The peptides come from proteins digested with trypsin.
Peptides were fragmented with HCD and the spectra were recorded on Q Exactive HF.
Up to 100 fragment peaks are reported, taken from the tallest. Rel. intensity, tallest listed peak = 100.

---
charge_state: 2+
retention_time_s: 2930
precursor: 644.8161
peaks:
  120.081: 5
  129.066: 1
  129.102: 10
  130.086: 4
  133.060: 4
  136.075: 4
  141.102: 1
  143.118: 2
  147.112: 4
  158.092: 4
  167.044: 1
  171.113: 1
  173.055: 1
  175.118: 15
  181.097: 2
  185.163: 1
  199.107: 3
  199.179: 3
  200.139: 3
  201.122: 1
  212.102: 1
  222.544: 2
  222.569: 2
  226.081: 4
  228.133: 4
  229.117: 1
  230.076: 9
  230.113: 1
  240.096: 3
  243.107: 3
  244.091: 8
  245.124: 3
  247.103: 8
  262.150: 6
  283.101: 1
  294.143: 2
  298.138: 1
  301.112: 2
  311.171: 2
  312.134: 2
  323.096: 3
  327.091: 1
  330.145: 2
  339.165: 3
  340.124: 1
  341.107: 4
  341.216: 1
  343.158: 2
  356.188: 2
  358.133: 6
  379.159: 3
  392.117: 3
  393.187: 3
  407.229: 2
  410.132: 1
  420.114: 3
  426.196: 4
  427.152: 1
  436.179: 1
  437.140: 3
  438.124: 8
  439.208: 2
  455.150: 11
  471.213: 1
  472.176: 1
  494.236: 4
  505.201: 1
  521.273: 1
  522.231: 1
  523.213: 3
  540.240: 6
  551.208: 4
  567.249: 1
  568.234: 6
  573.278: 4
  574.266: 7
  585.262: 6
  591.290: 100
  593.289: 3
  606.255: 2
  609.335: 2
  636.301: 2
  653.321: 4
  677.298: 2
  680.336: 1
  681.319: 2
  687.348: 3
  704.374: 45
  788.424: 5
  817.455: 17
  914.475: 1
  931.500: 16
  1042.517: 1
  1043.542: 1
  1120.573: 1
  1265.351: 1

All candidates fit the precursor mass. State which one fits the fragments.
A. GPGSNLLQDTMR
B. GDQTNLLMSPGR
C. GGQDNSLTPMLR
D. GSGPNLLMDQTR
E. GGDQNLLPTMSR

Candidate E. In terms of matched b and y ions, the counts are 3 for A, 3 for B, 6 for C, 1 for D and 12 for E.

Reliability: very strong, 99%
Fragment annotation: 158.092 (y1-17) | 171.113 (internal-PT-28) | 173.055 (internal-GD) | 175.118 (y1) | 181.097 (internal-PT-18) | 199.107 (internal-PT) | 200.139 (internal-NL-28) | 228.133 (internal-NL) | 230.076 (b3) | 243.107 (internal-QN) | 244.091 (internal-DQ) | 245.124 (y2-17) | 262.150 (y2) | 301.112 (internal-GDQ) | 312.134 (internal-PTM-18) | 330.145 (internal-PTM) | 340.124 (b4-18) | 341.107 (b4-17) | 341.216 (internal-NLL) | 358.133 (b4) | 393.187 (y3) | 455.150 (b5-17) | 472.176 (b5) | 494.236 (y4) | 521.273 (y9-18(2+)) | 567.249 (b6-18) | 568.234 (b6-17) | 573.278 (y5-18) | 574.266 (y5-17) | 585.262 (b6) | 591.290 (y5) | 636.301 (prec-17(2+)) | 680.336 (b7-18) | 681.319 (b7-17) | 687.348 (y6-17) | 704.374 (y6) | 817.455 (y7) | 914.475 (y8-17) | 931.500 (y8)